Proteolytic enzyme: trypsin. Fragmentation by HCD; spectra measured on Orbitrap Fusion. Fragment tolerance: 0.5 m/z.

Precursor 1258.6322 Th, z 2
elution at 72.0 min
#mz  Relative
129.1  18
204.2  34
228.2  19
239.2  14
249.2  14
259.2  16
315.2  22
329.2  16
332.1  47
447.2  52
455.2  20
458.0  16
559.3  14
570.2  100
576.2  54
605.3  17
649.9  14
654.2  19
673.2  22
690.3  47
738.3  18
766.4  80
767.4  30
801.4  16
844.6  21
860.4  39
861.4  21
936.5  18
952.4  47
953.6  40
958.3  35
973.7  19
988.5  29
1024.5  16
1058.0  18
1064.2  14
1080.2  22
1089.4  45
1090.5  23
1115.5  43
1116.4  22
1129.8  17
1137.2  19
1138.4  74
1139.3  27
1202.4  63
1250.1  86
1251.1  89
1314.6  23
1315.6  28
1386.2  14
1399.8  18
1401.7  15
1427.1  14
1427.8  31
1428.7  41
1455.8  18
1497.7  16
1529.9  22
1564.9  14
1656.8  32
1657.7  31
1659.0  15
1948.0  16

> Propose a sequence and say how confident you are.
LQGRDPVWYQALTQGLNEDQGK
Match confidence: very high, 99%
Other candidates: none close

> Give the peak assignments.
y1-H2O: 129.1
y2: 204.2
y3: 332.1
y4: 447.2
b4: 455.2
y5-NH3: 559.3
b5: 570.2
y5: 576.2
y6-NH3: 673.2
y6: 690.3
a7: 738.3
b7: 766.4
b7+i: 767.4
y8: 860.4
y8+i: 861.4
b8: 952.4
y9: 988.5
y10: 1089.4
y10+i: 1090.5
b9: 1115.5
b9+i: 1116.4
y20^2: 1138.4
y11: 1202.4
precursor-H2O^2: 1250.1
b11: 1314.6
y13: 1401.7
b12: 1427.8
y14: 1564.9
b14: 1656.8
b14+i: 1657.7

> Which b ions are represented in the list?
b4, b5, b7, b8, b9, b11, b12 and b14.

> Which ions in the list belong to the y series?
y2, y3, y4, y5, y6, y8, y9, y10, y11, y13, y14 and y20.